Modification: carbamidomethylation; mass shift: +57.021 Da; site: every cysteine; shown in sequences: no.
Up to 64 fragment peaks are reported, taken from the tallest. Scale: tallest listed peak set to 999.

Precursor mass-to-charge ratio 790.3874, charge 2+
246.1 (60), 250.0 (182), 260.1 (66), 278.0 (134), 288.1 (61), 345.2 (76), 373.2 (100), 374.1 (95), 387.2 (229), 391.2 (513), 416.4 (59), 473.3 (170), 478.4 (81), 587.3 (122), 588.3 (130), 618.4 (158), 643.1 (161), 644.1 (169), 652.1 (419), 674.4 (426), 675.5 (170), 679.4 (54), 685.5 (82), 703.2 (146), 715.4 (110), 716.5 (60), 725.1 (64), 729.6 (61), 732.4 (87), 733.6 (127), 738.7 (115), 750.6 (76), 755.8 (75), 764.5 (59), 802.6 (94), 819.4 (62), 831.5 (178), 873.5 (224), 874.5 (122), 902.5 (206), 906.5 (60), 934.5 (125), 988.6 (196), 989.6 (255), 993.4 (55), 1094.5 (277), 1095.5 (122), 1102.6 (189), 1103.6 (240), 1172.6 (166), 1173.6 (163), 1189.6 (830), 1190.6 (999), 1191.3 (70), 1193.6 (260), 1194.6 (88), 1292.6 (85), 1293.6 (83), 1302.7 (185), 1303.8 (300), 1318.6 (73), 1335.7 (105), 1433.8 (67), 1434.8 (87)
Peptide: NYISNS[Formyl]AQSNGAVVK
Confidence: high
PTMs: formylation on S6
Formula: C66H106N20O25
Calculated monoisotopic mass: 1578.7638 Da
Error: -2.2 ppm
Matched intensity: 46%
Bonds covered: 14 of 14
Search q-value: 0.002
Stretches of unproven order: none
Ions assigned:
ion	m/z
y2	246.1
y3	345.2
y4	416.4
y5	473.3
y6	587.3
y7	674.4
y8	802.6
y9	873.5
y10	988.6
y11	1102.6
y12	1189.6
y13	1302.7
y13^2+	652.1
y14^2+	733.6
b2	278.0
b3	391.2
b4	478.4
b8	906.5
b9	993.4
b14	1433.8
y12-NH3	1172.6
b2-H2O	260.1
b3-H2O	373.2
a2	250.0
a6	679.4
y7 13C	675.5
y9 13C	874.5

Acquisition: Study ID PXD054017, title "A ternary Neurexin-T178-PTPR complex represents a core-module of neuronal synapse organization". The study covers Mus musculus and Rattus norvegicus. Sample details: material: brain membrane fraction; treatment: affinity purification with anti-NRX1-3; method: Orbitrap Elite, CID top10. For digestion, trypsin was used. Fragmentation type: CID. Expect fragment mass errors of up to 0.5 m/z.